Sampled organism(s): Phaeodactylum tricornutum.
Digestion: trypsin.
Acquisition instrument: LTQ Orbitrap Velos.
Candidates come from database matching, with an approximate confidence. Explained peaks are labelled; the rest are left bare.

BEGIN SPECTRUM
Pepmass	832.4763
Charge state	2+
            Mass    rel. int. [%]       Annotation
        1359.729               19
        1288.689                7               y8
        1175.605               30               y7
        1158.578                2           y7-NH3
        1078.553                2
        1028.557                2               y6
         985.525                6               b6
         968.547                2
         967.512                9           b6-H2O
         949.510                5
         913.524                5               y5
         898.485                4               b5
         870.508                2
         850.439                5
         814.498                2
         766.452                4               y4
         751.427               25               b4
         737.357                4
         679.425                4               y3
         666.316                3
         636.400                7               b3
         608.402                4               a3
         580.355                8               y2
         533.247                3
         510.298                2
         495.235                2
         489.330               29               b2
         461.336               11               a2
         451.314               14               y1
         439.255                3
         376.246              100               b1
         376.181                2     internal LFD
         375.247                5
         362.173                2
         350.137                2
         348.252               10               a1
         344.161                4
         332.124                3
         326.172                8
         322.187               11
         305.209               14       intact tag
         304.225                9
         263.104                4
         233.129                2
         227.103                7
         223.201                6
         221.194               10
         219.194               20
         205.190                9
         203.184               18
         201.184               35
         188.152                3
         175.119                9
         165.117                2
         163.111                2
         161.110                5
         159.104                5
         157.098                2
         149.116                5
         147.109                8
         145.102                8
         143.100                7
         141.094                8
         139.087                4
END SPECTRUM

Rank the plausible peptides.
(+304.21)-ALFDFSVEK(+304.21)
Conf.: 99%
Next best: none close

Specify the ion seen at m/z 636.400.
The signal at m/z 636.400 is annotated b3: the first 3 residues (ALF), charge 1+.

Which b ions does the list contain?
b1, b2, b3, b4, b5 and b6.

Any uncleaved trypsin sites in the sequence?
The peptide contains none.

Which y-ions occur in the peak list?
y1, y2, y3, y4, y5, y6, y7 and y8.